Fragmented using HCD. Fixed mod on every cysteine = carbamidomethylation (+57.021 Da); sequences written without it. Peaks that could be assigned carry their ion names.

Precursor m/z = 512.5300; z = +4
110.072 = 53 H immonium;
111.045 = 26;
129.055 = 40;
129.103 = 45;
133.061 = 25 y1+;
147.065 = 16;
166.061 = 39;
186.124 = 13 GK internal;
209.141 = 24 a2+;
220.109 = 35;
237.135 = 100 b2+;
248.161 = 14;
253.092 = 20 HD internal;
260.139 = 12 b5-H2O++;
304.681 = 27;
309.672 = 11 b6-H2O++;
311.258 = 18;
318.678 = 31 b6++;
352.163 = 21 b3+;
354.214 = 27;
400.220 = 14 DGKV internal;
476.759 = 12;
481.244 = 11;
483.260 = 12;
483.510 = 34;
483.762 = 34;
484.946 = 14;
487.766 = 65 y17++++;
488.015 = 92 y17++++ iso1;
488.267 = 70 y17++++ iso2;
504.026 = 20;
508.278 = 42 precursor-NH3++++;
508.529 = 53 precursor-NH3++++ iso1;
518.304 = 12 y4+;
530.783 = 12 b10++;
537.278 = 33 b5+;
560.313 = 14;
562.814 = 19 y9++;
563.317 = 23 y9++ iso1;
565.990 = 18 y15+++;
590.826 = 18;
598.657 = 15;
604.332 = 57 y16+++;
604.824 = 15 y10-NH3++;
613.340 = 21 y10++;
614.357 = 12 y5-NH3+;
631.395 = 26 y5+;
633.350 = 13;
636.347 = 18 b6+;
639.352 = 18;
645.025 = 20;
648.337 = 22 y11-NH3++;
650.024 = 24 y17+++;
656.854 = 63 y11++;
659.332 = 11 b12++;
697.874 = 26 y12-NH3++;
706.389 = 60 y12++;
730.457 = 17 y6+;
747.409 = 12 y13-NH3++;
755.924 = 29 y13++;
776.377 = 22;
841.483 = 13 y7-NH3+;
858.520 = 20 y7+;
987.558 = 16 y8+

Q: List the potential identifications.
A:
1. VHDGKVVSTHEQVLRTKN [fairly confident, 90%]